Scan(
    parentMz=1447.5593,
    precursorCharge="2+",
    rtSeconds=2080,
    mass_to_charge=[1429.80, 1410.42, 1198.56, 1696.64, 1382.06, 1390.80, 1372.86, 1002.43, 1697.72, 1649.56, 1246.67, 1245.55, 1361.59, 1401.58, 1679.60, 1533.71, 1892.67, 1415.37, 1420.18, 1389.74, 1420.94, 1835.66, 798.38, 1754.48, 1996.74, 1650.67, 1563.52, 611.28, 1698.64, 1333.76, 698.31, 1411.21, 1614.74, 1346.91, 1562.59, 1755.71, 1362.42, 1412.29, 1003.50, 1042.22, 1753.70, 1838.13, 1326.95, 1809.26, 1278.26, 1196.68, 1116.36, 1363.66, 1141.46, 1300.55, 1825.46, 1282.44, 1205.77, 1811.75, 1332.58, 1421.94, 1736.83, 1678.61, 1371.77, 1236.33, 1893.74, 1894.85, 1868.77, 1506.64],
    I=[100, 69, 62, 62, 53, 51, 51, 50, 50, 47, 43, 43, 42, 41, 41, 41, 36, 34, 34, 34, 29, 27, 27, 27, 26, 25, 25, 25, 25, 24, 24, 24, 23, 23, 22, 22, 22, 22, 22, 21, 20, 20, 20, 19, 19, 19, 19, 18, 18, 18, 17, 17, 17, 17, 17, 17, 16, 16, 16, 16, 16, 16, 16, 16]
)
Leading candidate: GGSGGSHGGGSGFGGESGGSYGGGEEASGSGGGYGG - 90%
Theoretical neutral mass: 2893.1044 Da
Error: -0.1 ppm
Share of listed intensity explained: 52%
Backbone bonds with an ion: 15 of 35
From protein: Keratin, type I cytoskeletal 9 (KRT9, P35527)
Protein's organism: Homo sapiens
Peptide ends: one end was not made by the enzyme
Order taken from the database: S3-S6, H7-S11, G12-F13, G19-S20, G23-E25, E26-A27, G29-G36
Fragment matches:
b35²⁺ or y35-H2O²⁺	1410.42
y15	1198.56
b21	1696.64
y34²⁺	1390.80
b13	1002.43
b21 iso1	1697.72
y20	1649.56
y30²⁺	1246.67
b16	1245.55
y16	1361.59
b20	1533.71
y23	1892.67
b18	1389.74
y22	1835.66
b11	798.38
b25	1996.74
y20 iso1	1650.67
y19 iso1	1563.52
y8	611.28
y9	698.31
y19	1562.59
y16 iso1	1362.42
b13 iso1	1003.50
b22	1753.70
b15	1116.36
y14	1141.46
b17	1332.58
b21-H2O	1678.61
y23 iso1	1893.74

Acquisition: Material from Homo sapiens was analysed. Conditions of this sample: material: decellularized left ventricular extracellular matrix (pooled). The enzyme used for digestion was trypsin. Which instrument and fragmentation? LTQ Orbitrap and CID. Fragment m/z values are accurate only to about 0.5.